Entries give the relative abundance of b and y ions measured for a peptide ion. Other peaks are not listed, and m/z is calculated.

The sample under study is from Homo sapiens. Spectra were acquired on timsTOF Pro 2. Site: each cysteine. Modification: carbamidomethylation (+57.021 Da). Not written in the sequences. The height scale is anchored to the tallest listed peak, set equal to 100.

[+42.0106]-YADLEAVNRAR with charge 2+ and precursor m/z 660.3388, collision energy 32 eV
277.118   100 "b2", 392.145   65 "b3", 634.272   79 "b5", 686.406   47 "y6",
705.309   75 "b6", 928.532   79 "y8", 1043.559   65 "y9"

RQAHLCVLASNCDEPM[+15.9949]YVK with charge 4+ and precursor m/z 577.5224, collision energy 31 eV
327.170   39 "y5++", 383.693   47 "b6++", 409.245   42 "y3", 433.227   58 "b7++",
489.769   100 "b8++", 493.263   12 "b4", 525.287   50 "b9++", 556.280   38 "y4",
568.803   37 "b10++", 606.347   40 "b5", 653.333   26 "y5", 763.354   35 "b13++",
766.378   55 "b6", 782.375   46 "y6", 865.446   45 "b7", 897.402   32 "y7",
978.530   25 "b8", 1049.567   15 "b9", 1057.433   30 "y8"

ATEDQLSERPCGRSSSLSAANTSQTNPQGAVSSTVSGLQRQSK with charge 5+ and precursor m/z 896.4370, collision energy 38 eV
362.203   25 "y3", 417.162   36 "b4", 639.344   19 "y12++", 658.304   29 "b6",
688.878   27 "y13++", 724.397   31 "y14++", 752.908   27 "y15++", 759.447   7 "y6",
816.469   32 "y7", 816.937   34 "y16++", 837.879   33 "b15++", 865.463   100 "y17++",
881.395   58 "b16++", 903.501   27 "y8", 922.485   46 "y18++", 937.937   39 "b17++",
973.008   29 "y19++", 981.453   27 "b18++", 1016.971   25 "b19++", 1030.480   11 "b9",
1037.038   25 "y20++", 1052.490   21 "b20++", 1080.554   35 "y21++", 1109.511   38 "b21++",
1127.533   21 "b10", 1131.078   30 "y22++", 1160.035   47 "b22++", 1188.099   28 "y23++",
1203.551   48 "b23++", 1267.580   28 "b24++", 1318.104   29 "b25++", 1375.126   20 "b26++",
1500.686   3 "b13"

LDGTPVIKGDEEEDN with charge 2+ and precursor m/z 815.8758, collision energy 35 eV
635.216   87 "y5", 807.264   100 "y7", 881.509   61 "b9", 1048.443   71 "y9",
1244.564   43 "y11"

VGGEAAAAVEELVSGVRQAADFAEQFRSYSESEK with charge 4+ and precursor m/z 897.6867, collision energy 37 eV
343.161   56 "b4", 414.198   38 "b5", 415.182   43 "y7++", 485.235   36 "b6",
556.273   52 "b7", 627.310   29 "b8", 726.378   44 "b9", 855.421   31 "b10",
897.971   100 "b19++", 984.463   6 "b11", 996.950   33 "y17++", 1064.537   32 "b22++",
1097.547   22 "b12", 1164.577   34 "b24++", 1380.191   4 "b27++"

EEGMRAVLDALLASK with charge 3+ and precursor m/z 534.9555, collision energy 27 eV
234.145   64 "y2", 305.182   29 "y3", 415.753   95 "y8++", 418.266   100 "y4",
531.350   77 "y5", 578.856   73 "y11++", 602.387   56 "y6", 644.376   54 "y12++",
672.887   77 "y13++", 717.414   32 "y7", 737.408   54 "y14++", 773.361   47 "b7",
830.498   41 "y8", 886.445   27 "b8", 1072.509   31 "b10", 1185.593   33 "b11"